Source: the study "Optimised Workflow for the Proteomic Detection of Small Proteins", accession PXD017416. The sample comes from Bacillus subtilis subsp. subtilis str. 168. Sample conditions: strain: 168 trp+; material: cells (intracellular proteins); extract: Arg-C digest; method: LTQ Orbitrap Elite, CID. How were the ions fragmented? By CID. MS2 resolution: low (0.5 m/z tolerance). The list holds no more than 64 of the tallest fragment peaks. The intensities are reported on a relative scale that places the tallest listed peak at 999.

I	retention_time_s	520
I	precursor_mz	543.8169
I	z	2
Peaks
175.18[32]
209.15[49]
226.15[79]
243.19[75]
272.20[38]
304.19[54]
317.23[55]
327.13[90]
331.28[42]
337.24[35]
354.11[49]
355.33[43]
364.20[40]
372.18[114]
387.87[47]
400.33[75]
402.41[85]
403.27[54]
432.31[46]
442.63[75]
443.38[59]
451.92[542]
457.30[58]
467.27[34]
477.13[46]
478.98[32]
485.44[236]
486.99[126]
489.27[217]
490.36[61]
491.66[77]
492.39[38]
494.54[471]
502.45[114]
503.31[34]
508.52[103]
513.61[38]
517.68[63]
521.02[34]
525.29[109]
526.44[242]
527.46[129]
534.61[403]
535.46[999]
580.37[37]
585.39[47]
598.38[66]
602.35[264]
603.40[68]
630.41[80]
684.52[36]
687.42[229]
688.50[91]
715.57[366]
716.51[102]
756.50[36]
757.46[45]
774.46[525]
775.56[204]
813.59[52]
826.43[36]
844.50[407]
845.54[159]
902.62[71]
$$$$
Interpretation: NKEIIGKER
Chance of being right: 99%
Next best: none
Mods: none
Bonds covered: 8 of 8
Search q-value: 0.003
Order not fixed by the main ion series: none
Peak annotations:
175.18	y1
226.15	b2-NH3
243.19	b2
304.19	y2
354.11	b3-H2O
372.18	b3
432.31	y3
467.27	b4-H2O
486.99	y8(2+)
489.27	y4
490.36	y4 isotope
534.61	precursor-H2O(2+)
580.37	b5-H2O
585.39	y5-NH3
598.38	b5
602.35	y5
603.40	y5 isotope
715.57	y6
716.51	y6 isotope
826.43	y7-H2O
844.50	y7
845.54	y7 isotope